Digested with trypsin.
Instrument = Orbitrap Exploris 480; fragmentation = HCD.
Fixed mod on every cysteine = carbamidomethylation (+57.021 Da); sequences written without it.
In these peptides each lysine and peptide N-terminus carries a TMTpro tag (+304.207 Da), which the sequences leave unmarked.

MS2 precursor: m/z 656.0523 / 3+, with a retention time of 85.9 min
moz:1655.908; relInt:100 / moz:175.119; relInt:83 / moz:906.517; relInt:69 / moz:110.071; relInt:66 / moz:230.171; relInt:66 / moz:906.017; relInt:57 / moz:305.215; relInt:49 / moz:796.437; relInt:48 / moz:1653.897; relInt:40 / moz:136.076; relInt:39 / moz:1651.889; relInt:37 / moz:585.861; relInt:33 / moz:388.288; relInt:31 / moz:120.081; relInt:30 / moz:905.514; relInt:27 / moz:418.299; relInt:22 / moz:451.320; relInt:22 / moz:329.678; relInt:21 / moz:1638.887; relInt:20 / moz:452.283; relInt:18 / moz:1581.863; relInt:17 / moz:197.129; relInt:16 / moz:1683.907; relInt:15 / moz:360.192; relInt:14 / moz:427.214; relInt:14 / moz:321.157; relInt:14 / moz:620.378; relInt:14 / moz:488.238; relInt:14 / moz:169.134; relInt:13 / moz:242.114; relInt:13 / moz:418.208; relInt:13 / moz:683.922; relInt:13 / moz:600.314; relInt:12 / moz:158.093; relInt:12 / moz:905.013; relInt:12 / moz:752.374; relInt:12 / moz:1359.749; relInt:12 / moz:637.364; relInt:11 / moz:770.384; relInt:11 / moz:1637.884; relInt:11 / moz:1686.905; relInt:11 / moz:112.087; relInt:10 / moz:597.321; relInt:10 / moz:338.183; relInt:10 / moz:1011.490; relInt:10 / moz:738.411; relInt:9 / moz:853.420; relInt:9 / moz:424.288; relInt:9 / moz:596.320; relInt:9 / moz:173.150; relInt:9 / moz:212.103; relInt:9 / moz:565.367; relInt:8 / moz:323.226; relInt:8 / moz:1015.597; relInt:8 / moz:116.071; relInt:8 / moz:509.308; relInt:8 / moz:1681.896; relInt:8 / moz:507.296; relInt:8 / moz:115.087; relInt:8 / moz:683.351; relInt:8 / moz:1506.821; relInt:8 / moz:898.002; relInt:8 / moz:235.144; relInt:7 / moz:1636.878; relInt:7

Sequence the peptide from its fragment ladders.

The precursor is at m/z 656.0523, its charge is 3+, and its neutral mass is 1965.135 Da.

The y ladder begins at 19.018 (water plus a proton) and is read from the C-terminus:
y1 175.119: +156.101 = R
y2 338.183: +163.064 = Y
y4 600.314: +262.131 = a gap that fits V + Y (order open)
y6 796.437: +196.123 = a gap that fits P + V (order open)
End of the y ladder to MH+: 1169.71 = an open gap

The b ladder begins at 1.007 (a proton) and is read from the N-terminus:
b1 452.283: +451.276 = F with the terminal +304.21
b2 509.308: +57.025 = G
b3 637.364: +128.056 = Q
b4 738.411: +101.047 = T

b 738.411 plus y 796.437 differs from the neutral mass plus two protons by 432.30 = K(+304.21)

These singly charged ions give only part of the sequence: FGQTK(196.123 Da)(262.131 Da)YR.

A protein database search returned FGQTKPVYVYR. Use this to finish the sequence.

PV accounts for the 196.123 gap (calc. 196.121).
YV accounts for the 262.131 gap (calc. 262.132).
The whole peptide comes to 1965.133 Da, against 1965.135 measured.

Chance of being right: 99%
Peak annotations: immonium R-NH3 112.09 | immonium F 120.08 | immonium Y 136.08 | y1-NH3+ 158.09 | y1+ 175.12 | intact tag 305.22 | y2-NH3+ 321.16 | y2+ 338.18 | int(PVY) 360.19 | a1+ 424.29 | b1+ 452.28 | b2+ 509.31 | b5++ 585.86 | y4+ 600.31 | b3+ 637.36 | b7++ 683.92 | b4+ 738.41 | y6+ 796.44